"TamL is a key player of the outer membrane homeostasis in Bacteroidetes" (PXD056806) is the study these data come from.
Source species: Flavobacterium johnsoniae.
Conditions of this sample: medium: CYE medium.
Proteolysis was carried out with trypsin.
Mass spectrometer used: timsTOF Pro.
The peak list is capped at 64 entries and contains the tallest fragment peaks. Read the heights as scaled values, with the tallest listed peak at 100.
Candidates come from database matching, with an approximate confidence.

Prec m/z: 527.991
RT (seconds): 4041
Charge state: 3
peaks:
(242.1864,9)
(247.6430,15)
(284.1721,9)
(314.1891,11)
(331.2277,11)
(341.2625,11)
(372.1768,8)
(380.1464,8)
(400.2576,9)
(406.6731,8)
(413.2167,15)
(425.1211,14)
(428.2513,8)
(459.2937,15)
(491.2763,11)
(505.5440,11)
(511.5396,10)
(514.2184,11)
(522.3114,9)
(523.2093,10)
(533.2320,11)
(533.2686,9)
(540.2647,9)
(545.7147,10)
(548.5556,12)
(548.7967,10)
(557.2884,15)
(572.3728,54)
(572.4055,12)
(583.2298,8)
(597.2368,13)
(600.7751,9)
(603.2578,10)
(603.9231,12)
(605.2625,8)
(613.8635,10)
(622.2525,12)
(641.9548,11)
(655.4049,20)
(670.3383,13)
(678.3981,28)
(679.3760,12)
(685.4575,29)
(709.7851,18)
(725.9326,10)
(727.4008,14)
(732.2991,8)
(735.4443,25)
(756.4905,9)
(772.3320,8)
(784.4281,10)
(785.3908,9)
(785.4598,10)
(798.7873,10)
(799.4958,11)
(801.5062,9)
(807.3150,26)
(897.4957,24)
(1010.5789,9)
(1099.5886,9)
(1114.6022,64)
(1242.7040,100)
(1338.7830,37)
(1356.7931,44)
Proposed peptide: IIIKGEENLLQAIK
Reliability: high
PTMs: none
Formula: C72H128N18O21
Matched intensity: 38%
Bonds covered: 8 of 13
Matched peaks:
- 242.19: y2-H2O
- 331.23: y3
- 400.26: y7^2
- 459.29: y4
- 522.31: p-NH3^3
- 548.80: y10-H2O^2
- 572.37: y5
- 678.40: y12^2
- 685.46: y6
- 725.93: y13-H2O^2
- 799.50: y7
- 897.50: b8
- 1010.58: b9
- 1114.60: y10
- 1242.70: y11